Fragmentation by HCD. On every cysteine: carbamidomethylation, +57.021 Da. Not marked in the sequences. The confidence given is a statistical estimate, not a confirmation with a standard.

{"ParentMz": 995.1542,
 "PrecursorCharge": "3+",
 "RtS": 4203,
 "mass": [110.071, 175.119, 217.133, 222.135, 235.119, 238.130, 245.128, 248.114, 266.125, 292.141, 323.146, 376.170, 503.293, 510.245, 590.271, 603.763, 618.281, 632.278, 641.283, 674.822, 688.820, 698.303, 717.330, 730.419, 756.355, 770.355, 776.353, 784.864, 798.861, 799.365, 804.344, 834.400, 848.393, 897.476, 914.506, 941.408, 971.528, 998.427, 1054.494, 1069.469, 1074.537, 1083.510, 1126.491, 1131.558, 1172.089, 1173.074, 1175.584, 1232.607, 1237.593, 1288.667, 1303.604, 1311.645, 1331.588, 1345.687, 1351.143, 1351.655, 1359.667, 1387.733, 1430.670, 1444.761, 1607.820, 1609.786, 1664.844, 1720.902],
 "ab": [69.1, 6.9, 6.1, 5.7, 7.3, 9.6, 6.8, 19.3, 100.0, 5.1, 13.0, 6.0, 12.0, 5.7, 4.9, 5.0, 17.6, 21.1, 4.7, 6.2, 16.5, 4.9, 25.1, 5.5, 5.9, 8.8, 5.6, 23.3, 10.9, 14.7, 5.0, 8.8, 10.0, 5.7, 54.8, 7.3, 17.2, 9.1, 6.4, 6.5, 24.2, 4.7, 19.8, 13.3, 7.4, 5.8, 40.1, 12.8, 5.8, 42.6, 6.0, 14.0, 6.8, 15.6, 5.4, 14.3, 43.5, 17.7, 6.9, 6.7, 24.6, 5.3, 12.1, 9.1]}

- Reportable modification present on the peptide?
  Modifications to report: none.

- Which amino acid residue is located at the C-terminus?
  Glycine, G.

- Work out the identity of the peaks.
  110.07 -> H immonium, 217.13 -> int. PF-CO, 235.12 -> int. HP, 238.13 -> a3, 245.13 -> int. PF, 248.11 -> b3-H2O, 266.13 -> b3, 292.14 -> int. GHP, 376.17 -> int. PFM, 503.29 -> y5, 510.25 -> b5, 603.76 -> b10²⁺, 641.28 -> b6, 688.82 -> b12²⁺, 770.36 -> b13²⁺, 804.34 -> int. PFMWNQ, 941.41 -> b8, 971.53 -> y10, 1069.47 -> b9, 1131.56 -> y11, 1172.09 -> y21²⁺, 1232.61 -> y12, 1345.69 -> y13, 1351.14 -> y24-NH3²⁺, 1351.66 -> y24-NH3²⁺+i, 1359.67 -> y24²⁺, 1444.76 -> y14, 1607.82 -> y15, 1664.84 -> y16

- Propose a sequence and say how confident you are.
  AGHPFMWNQHLGYVLTCPSNLGTGLRG (99%)

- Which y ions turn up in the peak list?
  y5, y10, y11, y12, y13, y14, y15, y16, y21 and y24.

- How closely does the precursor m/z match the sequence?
  The error is +0.9 ppm relative to the theoretical m/z of 995.1533.

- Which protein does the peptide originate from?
  Creatine kinase M-type (CKM, P06732), residues 267 to 293.